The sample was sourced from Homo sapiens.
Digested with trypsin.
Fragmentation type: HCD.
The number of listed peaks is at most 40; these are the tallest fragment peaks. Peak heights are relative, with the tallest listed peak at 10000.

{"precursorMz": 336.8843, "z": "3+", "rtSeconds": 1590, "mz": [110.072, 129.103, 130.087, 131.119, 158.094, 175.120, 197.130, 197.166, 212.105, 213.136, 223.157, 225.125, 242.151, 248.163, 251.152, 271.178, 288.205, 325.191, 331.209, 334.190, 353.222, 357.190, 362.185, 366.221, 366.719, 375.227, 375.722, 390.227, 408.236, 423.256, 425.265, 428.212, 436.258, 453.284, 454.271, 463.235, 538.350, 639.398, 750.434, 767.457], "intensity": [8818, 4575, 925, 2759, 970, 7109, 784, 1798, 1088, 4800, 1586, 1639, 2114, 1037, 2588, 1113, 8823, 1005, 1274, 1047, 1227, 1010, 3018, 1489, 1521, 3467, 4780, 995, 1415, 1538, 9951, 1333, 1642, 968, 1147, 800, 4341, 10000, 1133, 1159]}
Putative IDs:
1. KLQTLHLR: almost certain
From protein: Leucine-rich repeat transmembrane neuronal protein 2 (LRRTM2, O43300)
Measured neutral mass: 1007.631 Da
Residues the ladder does not order: K1-L2
Assigned peaks:
  110.072 immonium H
  158.094 y(1)-NH3
  175.120 y(1)
  213.136 y(3)++
  223.157 internal LH-CO
  242.151 internal LQ
  251.152 internal LH
  271.178 y(2)-NH3
  288.205 y(2)
  331.209 precursor-NH3+++
  353.222 b(3)-NH3
  375.227 y(6)-H2O++
  375.722 y(6)-NH3++
  408.236 y(3)-NH3
  425.265 y(3)
  453.284 b(4)-H2O
  454.271 b(4)-NH3
  538.350 y(4)
  639.398 y(5)
  750.434 y(6)-NH3
  767.457 y(6)